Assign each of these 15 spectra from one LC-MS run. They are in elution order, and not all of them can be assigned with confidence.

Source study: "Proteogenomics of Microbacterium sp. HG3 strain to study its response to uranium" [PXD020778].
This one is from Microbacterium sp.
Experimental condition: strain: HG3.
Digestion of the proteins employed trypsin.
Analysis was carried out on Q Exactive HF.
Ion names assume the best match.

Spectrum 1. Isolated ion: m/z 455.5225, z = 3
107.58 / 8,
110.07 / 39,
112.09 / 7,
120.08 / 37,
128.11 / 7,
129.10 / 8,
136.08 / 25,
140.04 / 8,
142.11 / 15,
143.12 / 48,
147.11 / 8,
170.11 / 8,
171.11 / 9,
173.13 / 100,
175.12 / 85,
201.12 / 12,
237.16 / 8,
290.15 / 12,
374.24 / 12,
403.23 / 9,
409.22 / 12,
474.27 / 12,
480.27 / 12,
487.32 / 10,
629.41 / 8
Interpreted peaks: no assignments
Possible identities: not identified

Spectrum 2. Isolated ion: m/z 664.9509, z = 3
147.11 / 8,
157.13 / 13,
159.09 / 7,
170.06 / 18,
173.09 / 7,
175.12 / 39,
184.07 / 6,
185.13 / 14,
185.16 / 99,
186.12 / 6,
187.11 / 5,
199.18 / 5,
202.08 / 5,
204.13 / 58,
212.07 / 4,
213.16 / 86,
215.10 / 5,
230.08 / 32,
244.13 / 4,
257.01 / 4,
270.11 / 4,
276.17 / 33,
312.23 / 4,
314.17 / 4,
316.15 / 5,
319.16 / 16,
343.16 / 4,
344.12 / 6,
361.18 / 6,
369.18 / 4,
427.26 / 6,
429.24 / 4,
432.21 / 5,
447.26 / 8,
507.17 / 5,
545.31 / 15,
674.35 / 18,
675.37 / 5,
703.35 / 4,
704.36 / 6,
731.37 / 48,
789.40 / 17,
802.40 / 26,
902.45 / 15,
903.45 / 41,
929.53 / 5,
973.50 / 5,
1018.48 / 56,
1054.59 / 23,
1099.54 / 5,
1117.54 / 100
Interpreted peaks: no assignments
Possible identities: not identified
A peptide near this m/z would explain some peaks: IVVDTAGELAADR (2+, m/z 665.35): y1 at 175.12, b2 at 213.16, b3 at 312.23, y3 at 361.18, y5 at 545.31, y6 at 674.35, y7 at 731.37, y9 at 903.45, y10 at 1018.48, y11 at 1117.54

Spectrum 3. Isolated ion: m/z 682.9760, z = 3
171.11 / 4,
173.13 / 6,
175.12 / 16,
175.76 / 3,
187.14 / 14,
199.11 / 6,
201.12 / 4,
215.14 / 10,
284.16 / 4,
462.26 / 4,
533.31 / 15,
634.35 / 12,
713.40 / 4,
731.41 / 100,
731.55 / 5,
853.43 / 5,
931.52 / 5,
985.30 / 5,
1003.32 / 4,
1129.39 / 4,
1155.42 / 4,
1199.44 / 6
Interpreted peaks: no assignments
Possible identities: no confident match

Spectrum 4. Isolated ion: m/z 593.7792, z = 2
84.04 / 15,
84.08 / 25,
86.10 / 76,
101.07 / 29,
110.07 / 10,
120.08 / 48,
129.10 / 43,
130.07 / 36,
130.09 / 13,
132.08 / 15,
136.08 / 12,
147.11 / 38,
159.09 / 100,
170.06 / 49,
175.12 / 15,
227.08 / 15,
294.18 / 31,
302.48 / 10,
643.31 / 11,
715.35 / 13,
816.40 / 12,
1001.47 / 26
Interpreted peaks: no assignments
Possible identities: no peptide assigned

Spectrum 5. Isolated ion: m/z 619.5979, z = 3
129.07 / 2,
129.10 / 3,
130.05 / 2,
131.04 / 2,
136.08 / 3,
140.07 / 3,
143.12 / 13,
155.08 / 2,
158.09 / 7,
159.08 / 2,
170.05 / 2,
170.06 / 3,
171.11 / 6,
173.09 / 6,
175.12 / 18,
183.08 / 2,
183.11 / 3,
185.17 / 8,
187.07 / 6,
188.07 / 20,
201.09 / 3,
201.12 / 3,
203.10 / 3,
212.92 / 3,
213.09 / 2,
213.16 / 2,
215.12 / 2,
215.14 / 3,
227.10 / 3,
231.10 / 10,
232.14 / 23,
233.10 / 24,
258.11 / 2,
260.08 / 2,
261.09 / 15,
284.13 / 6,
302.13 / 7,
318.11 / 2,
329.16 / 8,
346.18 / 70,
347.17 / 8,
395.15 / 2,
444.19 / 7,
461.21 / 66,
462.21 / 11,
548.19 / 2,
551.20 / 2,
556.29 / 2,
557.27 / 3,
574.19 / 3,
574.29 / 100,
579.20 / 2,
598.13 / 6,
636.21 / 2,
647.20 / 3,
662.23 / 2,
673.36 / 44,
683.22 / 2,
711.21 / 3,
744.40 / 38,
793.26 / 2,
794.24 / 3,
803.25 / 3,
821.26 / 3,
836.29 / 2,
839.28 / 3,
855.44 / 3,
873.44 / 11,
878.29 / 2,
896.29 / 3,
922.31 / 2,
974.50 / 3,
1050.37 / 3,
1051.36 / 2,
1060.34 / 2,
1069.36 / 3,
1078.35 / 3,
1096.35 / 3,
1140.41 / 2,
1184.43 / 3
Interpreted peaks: no assignments
Possible identities: no confident match

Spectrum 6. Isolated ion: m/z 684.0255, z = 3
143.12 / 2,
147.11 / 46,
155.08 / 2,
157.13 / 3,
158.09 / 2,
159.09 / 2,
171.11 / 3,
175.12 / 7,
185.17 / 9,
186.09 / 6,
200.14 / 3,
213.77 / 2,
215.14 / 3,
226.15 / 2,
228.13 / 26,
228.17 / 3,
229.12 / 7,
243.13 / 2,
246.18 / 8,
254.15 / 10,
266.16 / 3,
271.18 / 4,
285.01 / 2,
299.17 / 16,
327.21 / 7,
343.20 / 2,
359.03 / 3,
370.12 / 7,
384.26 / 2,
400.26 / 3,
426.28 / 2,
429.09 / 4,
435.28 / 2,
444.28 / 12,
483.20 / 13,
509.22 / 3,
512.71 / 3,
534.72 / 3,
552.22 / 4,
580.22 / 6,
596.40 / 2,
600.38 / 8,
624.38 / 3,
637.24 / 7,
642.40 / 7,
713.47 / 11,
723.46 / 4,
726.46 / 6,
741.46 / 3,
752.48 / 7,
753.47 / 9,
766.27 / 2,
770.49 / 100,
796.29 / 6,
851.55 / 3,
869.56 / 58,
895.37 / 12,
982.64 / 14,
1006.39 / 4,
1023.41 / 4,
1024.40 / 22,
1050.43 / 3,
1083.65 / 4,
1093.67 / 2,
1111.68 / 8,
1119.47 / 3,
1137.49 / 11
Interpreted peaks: no assignments
Possible identities: unidentified

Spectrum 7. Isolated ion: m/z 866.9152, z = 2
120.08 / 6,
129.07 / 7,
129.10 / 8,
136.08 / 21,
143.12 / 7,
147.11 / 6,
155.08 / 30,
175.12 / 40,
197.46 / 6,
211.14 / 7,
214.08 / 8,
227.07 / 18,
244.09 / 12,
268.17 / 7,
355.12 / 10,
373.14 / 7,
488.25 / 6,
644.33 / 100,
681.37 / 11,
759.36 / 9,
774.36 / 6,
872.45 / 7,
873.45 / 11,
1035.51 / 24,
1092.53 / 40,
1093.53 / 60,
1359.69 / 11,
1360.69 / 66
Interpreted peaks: no assignments
Possible identities: unknown
A peptide near this m/z would explain some peaks: EDQPGLGYLDPVTGDR (2+, m/z 866.41): y1 at 175.12, b3 at 373.14, y6 at 644.33, y8 at 872.45, y9 at 1035.51, y10 at 1092.53, y13 at 1359.69

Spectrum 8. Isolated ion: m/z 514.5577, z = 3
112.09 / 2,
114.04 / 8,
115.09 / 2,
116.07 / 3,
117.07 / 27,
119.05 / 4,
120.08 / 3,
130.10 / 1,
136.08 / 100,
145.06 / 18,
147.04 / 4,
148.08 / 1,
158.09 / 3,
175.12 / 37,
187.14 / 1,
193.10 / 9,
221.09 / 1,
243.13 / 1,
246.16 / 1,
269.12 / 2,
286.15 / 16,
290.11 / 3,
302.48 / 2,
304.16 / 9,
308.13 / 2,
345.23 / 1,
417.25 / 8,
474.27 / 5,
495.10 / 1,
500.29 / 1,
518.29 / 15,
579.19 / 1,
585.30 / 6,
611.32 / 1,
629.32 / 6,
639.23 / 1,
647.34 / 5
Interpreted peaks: no assignments
Possible identities: unknown

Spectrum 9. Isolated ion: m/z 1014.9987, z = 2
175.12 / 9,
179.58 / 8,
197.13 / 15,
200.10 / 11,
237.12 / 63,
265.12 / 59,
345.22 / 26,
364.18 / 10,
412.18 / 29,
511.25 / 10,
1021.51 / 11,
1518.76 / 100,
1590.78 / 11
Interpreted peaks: y13 at 1518.76, b4 at 412.18, internal VP at 197.13, internal AQ at 200.10, y8 at 1021.51, b5 at 511.25, y1 at 175.12
Possible identities:
1. PDAQVPSDVVSALPEWYR - 0.60

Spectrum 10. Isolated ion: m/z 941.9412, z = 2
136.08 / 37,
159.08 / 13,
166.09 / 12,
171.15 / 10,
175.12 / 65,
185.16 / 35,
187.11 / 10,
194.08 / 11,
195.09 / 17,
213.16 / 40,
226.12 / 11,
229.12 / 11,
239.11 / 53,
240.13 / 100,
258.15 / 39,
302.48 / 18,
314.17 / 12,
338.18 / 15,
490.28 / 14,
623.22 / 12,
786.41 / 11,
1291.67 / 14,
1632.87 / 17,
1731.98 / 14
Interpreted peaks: no assignments
Possible identities: none found

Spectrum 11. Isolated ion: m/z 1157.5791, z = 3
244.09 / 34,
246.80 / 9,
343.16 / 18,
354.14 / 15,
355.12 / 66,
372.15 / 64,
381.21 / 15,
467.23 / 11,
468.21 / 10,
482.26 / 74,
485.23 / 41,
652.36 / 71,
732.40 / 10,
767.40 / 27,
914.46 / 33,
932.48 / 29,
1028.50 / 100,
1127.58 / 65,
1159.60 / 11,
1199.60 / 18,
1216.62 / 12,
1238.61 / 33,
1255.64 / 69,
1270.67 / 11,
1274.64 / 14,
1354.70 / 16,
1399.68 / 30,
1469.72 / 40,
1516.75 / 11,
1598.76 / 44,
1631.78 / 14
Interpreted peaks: no assignments
Possible identities: none found
A peptide near this m/z would explain some peaks: QDQLPSTHPIVAEINDLEDVQVNFDGITYAK (3+, m/z 1157.24): b2 at 244.09, b3 at 372.15, y3 at 381.21, y4 at 482.26, b4 at 485.23, y6 at 652.36, y7 at 767.40, y8 at 914.46, y9 at 1028.50, y10 at 1127.58, y11 at 1255.64, y12 at 1354.70, y13 at 1469.72, y14 at 1598.76

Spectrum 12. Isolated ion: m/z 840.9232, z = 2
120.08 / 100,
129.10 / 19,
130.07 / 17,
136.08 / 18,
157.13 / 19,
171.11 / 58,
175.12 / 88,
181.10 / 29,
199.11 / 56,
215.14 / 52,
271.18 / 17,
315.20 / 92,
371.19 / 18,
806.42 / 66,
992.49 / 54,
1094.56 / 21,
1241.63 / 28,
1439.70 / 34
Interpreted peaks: no assignments
Possible identities: not identified

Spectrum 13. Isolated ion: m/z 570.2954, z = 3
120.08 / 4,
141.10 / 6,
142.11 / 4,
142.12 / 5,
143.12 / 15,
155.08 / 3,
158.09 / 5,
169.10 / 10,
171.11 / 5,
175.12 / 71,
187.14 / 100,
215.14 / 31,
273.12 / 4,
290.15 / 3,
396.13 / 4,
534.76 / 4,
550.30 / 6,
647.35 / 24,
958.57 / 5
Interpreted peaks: no assignments
Possible identities: no confident match

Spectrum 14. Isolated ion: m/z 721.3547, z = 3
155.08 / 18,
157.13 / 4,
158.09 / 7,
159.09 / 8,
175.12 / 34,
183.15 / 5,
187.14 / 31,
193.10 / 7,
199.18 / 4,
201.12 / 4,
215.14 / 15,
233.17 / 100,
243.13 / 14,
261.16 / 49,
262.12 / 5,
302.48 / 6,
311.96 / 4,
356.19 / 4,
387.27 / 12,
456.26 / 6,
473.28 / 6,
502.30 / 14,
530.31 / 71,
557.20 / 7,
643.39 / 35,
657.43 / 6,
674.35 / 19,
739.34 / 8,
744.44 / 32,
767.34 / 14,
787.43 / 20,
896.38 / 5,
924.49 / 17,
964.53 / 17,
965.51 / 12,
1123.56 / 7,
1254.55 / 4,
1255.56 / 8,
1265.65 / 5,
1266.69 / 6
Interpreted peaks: no assignments
Possible identities: unknown

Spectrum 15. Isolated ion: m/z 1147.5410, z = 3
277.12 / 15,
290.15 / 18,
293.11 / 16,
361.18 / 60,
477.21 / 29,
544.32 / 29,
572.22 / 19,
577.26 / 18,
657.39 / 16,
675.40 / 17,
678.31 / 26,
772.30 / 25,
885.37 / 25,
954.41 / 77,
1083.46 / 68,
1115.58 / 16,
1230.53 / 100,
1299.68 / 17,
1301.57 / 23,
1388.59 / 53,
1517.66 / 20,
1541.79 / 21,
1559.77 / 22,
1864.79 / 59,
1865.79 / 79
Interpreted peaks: no assignments
Possible identities: no reliable match